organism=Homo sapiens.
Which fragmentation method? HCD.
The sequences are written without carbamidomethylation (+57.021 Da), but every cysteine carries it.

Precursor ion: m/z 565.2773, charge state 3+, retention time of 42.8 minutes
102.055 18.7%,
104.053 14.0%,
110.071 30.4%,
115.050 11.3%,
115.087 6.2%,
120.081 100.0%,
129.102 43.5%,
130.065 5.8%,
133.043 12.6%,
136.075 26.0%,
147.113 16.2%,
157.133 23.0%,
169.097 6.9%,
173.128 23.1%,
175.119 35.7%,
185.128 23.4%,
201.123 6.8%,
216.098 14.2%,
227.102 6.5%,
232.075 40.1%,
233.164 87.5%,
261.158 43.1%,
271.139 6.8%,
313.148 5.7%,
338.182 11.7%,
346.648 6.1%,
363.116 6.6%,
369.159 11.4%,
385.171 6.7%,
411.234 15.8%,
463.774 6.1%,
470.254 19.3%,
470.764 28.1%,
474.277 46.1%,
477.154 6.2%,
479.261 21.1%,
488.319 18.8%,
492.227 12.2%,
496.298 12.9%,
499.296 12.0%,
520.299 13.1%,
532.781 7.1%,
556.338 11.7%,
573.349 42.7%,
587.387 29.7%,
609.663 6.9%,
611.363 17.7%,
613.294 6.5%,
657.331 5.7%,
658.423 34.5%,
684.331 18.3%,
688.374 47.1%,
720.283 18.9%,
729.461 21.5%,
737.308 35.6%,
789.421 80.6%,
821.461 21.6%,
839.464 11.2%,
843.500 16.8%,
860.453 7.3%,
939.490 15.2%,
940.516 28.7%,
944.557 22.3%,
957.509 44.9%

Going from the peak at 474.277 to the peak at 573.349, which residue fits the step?
The gap is 99.072, which matches valine (V), residue mass 99.068.

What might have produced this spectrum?
LFACMNPATDVGKRN (confident, 99%)

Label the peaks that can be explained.
F immonium at 120.081 | a2+ at 233.164 | y7+ at 789.421 | y6+ at 688.374 | y4+ at 474.277 | y9+ at 957.509 | b2+ at 261.158 | y5+ at 573.349 | int AC at 232.075 | b6+ at 737.308 | y9++ at 479.261 | y9-H2O++ at 470.254 | b6-NH3+ at 720.283 | y9-H2O+ at 939.490 | M immonium at 104.053 | C(cam) immonium at 133.043 | b4+ at 492.227 | y1-H2O+ at 115.050 | y8+ at 860.453 | int PA at 169.097 | int PATD at 385.171 | int ACM at 363.116 | int ACMN at 477.154

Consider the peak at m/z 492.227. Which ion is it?
Peak m/z 492.227 -> b4+: the first 4 residues (LFAC), charge 1+.